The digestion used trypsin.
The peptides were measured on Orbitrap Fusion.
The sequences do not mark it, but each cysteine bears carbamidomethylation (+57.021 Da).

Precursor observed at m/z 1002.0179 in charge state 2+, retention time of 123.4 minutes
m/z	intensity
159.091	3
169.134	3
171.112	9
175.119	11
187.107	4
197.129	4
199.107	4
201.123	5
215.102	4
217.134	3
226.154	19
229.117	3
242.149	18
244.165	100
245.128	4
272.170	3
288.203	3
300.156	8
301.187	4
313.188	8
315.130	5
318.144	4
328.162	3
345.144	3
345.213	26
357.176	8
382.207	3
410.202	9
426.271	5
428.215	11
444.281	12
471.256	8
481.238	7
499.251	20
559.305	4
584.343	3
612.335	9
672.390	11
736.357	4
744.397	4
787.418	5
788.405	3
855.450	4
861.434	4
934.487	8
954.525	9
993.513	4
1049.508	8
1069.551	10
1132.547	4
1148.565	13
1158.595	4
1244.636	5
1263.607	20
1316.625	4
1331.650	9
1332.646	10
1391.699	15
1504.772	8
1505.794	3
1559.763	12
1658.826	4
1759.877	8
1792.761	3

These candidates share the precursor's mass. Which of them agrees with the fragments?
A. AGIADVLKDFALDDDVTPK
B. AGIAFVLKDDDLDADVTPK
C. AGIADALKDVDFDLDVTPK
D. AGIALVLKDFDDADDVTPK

Answer: C

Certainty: 99%
Matched peaks:
y2: 244.165
y3: 345.213
y11: 1263.607
b6: 499.251
y2-18: 226.154
b3: 242.149
y12: 1391.699
y10: 1148.565
y4: 444.281
b15: 1559.763
b5: 428.215
y6: 672.390
b11: 1069.551
b13 M+1: 1332.646
b7: 612.335
internal-GI: 171.112
b10: 954.525
b13: 1331.650
b5-18: 410.202
b17: 1759.877
y8: 934.487
internal-IAD: 300.156
y13: 1504.772
a6: 471.256
y9: 1049.508
b4: 313.188
internal-GIAD: 357.176
b6-18: 481.238
internal-VT: 201.123
y4-18: 426.271
y7: 787.418
b16: 1658.826
internal-DV-28: 187.107
b9: 855.450
internal-TP: 199.107
prec-17^2: 993.513
internal-DV: 215.102
y5: 559.305
internal-DL: 229.117
a7: 584.343
y14^2: 788.405